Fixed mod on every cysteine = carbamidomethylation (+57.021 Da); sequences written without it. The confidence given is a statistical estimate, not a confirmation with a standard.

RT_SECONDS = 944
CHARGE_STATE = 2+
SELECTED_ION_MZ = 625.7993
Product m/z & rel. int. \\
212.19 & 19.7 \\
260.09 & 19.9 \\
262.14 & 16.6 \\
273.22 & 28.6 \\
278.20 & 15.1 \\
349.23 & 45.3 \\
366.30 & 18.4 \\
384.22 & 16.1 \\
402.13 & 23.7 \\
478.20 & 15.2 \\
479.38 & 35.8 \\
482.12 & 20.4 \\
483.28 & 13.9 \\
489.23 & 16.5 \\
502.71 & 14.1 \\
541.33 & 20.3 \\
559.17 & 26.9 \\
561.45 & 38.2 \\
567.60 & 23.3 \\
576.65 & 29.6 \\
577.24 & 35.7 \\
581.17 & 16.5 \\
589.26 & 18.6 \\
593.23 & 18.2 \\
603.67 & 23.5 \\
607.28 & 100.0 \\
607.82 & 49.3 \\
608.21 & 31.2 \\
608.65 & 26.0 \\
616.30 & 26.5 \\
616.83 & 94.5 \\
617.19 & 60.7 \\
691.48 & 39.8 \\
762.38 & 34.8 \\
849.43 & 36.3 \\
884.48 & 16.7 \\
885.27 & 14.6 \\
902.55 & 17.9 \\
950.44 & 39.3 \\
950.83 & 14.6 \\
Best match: ATGATSANEVSSR
Certainty: 99%
Formula: C48H83N17O22 | Source protein: Kinesin-like protein (AB1Y20_000102, A0AB34K7I7) | Species: Prymnesium parvum | Residues whose order the peaks leave open: A1-A4, E9-V10, S12-R13
Peak annotations: 212.19 b3-H2O, 262.14 y2, 273.22 a4, 349.23 y3, 384.22 b5-H2O, 402.13 b5, 489.23 b6, 577.24 y5, 616.83 p-H2O²⁺, 691.48 y6, 762.38 y7, 849.43 y8, 884.48 b10-H2O, 902.55 b10, 950.44 y9

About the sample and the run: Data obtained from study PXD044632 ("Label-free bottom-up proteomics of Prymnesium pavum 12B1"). Sample organism: Prymnesium parvum. Experimental condition: strain: 12B1; material: lyophilized cell pellet; extract: tryptic peptides (urea/SDS lysate). The proteins underwent trypsin digestion. Fragmentation: CID; instrument: Orbitrap Fusion. Expect fragment mass errors of up to 0.5 m/z.